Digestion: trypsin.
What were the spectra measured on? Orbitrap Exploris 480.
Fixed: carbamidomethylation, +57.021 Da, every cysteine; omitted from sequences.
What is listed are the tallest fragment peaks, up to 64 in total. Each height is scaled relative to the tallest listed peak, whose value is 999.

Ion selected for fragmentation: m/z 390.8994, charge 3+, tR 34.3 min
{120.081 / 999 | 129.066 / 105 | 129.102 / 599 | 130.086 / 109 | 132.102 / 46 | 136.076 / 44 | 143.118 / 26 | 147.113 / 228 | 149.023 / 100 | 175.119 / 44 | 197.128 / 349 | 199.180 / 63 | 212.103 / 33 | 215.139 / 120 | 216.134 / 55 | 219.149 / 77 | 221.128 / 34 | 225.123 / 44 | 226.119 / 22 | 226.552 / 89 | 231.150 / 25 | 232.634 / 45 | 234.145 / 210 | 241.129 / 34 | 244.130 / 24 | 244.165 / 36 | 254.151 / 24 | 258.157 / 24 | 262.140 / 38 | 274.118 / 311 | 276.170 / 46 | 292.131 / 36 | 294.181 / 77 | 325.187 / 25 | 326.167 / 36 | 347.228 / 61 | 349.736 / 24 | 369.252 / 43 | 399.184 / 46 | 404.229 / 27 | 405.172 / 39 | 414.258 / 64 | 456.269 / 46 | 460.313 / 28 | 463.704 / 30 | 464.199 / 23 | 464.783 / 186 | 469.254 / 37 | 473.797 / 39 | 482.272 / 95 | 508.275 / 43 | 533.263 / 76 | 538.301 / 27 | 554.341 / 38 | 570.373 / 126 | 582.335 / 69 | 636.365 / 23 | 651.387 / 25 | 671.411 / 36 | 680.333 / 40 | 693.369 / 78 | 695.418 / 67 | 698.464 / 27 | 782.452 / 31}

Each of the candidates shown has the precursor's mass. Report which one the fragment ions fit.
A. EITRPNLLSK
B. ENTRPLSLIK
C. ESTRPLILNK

A - EITRPNLLSK. Matched b and y ions by option: 7 for A, 2 for B and 2 for C.

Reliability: 99%
Annotated peaks:
| m/z | ion |
|---|---|
| 129.102 | y1-H2O |
| 130.086 | y1-NH3 |
| 147.113 | y1 |
| 215.139 | a2 |
| 216.134 | y2-H2O |
| 225.123 | b2-H2O |
| 234.145 | y2 |
| 325.187 | int(PNL) |
| 326.167 | b3-H2O |
| 347.228 | y3 |
| 414.258 | y7++ |
| 456.269 | y8-NH3++ |
| 460.313 | y4 |
| 464.783 | y8++ |
| 469.254 | int(TRPN) |
| 482.272 | b4-H2O |
| 671.411 | y6 |
| 693.369 | b6-H2O |